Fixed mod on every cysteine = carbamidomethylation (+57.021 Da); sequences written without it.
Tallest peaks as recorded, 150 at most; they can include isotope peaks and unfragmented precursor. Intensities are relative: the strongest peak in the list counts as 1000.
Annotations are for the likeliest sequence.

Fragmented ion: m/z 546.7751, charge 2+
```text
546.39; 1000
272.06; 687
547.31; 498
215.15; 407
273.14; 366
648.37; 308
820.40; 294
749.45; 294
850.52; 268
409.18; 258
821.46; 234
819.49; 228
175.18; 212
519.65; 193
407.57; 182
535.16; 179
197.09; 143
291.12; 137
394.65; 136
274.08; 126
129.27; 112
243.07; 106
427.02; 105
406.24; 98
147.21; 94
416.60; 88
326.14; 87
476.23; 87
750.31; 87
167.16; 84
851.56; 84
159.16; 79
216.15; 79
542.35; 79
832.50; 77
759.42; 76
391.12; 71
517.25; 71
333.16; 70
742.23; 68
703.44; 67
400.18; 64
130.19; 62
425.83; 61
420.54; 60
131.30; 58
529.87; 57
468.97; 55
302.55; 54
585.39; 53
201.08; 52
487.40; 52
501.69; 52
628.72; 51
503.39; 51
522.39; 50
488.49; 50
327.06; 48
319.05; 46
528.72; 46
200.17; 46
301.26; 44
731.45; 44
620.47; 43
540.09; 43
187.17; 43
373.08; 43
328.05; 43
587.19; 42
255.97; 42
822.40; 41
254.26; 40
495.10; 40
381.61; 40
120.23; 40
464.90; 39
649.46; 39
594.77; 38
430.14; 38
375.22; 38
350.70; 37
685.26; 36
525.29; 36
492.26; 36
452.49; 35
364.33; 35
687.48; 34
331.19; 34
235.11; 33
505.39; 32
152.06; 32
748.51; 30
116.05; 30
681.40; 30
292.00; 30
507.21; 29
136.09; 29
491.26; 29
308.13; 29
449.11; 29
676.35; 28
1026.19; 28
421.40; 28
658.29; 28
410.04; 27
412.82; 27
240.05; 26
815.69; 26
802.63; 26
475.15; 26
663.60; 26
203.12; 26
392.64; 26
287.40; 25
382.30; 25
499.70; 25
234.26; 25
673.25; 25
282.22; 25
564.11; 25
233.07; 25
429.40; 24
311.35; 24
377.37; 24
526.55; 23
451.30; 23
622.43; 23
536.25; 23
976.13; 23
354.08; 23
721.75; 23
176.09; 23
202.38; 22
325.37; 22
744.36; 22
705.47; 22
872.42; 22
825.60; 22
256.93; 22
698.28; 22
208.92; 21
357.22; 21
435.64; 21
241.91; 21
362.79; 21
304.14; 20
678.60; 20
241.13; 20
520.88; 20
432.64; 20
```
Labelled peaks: 129.27 y1-H2O, 147.21 y1, 215.15 a2, 234.26 y2, 243.07 b2, 291.12 y3, 326.14 b3-H2O, 406.24 y4, 425.83 y8^2+, 517.25 y5-H2O, 535.16 y5, 536.25 y5 iso1, 648.37 y6, 649.46 y6 iso1, 687.48 b6, 749.45 y7, 750.31 y7 iso1, 832.50 y8-H2O, 850.52 y8, 851.56 y8 iso1
Candidates:
#1 EITTLEDGSK (confidence 99%)
Modified residues: none; Error: +0.9 ppm; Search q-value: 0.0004; Protein: 3-isopropylmalate dehydrogenase (leuB, A0AAX3WA53); Location: 148-157; Observed mass: 1091.536 Da; Order not fixed by the main ion series: E1-I2

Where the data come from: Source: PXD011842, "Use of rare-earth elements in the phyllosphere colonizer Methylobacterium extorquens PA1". organism=Methylorubrum extorquens PA1. Conditions of this sample: strain: PA1; material: bacterial cells. Digestion was done with trypsin. Note that the data were acquired on Orbitrap Fusion with HCD fragmentation. Fragment masses are of low resolution, good to about 0.5 m/z.